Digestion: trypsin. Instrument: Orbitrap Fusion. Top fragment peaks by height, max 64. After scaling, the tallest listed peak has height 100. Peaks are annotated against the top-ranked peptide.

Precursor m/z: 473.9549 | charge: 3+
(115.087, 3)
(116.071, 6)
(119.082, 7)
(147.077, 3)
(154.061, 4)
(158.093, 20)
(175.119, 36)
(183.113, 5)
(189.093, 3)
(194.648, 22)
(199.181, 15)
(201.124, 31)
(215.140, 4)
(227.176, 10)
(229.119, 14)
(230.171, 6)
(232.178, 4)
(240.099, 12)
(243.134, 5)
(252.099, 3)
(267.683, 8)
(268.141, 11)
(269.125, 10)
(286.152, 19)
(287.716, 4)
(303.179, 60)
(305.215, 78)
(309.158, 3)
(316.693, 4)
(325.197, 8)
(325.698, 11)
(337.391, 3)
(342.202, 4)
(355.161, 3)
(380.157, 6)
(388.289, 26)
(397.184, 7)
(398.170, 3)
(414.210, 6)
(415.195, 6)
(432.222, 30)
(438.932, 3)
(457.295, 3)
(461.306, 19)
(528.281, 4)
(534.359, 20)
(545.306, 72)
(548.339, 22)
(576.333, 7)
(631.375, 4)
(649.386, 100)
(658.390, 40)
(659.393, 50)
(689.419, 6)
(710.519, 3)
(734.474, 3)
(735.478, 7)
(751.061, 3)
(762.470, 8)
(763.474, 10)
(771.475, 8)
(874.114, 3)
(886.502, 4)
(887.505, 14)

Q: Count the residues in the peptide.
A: Its length is 9 residues.

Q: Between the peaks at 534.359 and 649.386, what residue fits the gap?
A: gap=115.027; residue=aspartate (D); residue mass=115.027

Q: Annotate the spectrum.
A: 175.119 [y(1) +R], 303.179 [y(2) +Q], 432.222 [y(3) +E], 545.306 [y(4) +I], 658.390 [y(5) +I], 771.475 [y(6) +L], 886.502 [y(7) +D], 534.359 [b(2) +TK(tmtpro)], 267.683 [b(2)^2+], 649.386 [b(3) +D], 325.197 [b(3)^2+], 762.470 [b(4) +L], 158.093 [y(1)-NH3], 286.152 [y(2)-NH3], 414.210 [y(3)-H2O], 415.195 [y(3)-NH3], 528.281 [y(4)-NH3], 631.375 [b(3)-H2O], 734.474 [a(4)], 199.181 [int(LI-CO)], 201.124 [int(DL-CO)], 215.140 [int(IE-CO)], 227.176 [int(LI)], 229.119 [int(DL)], 243.134 [int(IE)], 342.202 [int(DLI)], 548.339 [int(K(tmtpro)D)], 305.215 [intact tag]

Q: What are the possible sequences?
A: TK(tmtpro)DLIIEQR (confident)

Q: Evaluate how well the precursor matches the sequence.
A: A theoretical m/z of 473.9545 puts the error at +0.8 ppm.